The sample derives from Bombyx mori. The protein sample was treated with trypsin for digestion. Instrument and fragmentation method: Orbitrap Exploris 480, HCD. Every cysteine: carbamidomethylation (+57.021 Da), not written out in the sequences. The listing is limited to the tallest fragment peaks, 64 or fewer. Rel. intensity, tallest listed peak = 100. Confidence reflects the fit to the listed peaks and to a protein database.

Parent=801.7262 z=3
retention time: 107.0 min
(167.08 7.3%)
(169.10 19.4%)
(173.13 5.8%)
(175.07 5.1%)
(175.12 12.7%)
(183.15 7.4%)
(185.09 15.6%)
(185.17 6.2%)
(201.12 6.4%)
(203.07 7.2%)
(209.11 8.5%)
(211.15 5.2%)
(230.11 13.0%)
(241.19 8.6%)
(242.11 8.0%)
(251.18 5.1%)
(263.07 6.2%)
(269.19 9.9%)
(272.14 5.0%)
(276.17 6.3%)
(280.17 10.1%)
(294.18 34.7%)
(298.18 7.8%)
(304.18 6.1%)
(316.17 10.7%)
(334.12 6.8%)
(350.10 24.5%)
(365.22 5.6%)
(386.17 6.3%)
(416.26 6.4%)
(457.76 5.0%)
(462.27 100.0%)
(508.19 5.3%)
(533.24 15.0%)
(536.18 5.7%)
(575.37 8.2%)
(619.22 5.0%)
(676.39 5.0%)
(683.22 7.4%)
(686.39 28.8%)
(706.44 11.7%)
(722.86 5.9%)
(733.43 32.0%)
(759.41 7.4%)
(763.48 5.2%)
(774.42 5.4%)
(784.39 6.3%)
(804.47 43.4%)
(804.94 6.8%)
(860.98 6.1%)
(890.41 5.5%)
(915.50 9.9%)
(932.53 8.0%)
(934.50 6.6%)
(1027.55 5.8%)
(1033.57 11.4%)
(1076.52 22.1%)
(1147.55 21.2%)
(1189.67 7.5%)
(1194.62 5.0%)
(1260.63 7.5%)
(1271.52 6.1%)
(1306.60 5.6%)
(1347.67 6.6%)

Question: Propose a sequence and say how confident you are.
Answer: SDM[+15.9949]WM[+15.9949]IFRDGVTQAGTLPAFK (near certain, 99%)

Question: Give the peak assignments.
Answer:
169.10 → internal PA
173.13 → internal VT-CO
175.07 → a2
183.15 → internal LP-CO
201.12 → internal VT
203.07 → b2
211.15 → internal LP
230.11 → internal TQ
263.07 → internal DM[+15.9949]
272.14 → internal RD
276.17 → y2-H2O
294.18 → y2
304.18 → internal FR
316.17 → internal PAF
334.12 → internal M[+15.9949]W
350.10 → b3
365.22 → y3
457.76 → y9-H2O++
462.27 → y4
508.19 → a4
536.18 → b4
575.37 → y5
619.22 → b5-CH4SO
683.22 → b5
733.43 → y7
804.47 → y8
860.98 → y16++
915.50 → y9-NH3
932.53 → y9
934.50 → y17++
1027.55 → y18++
1033.57 → y10
1189.67 → y12
1271.52 → b10
1306.60 → b11-CH4SO

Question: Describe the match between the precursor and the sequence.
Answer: Calc. m/z 801.7206, error +7.0 ppm.

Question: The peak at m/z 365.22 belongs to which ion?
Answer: m/z 365.22 is due to y3, that is, the last 3 residues (AFK), charge 1+.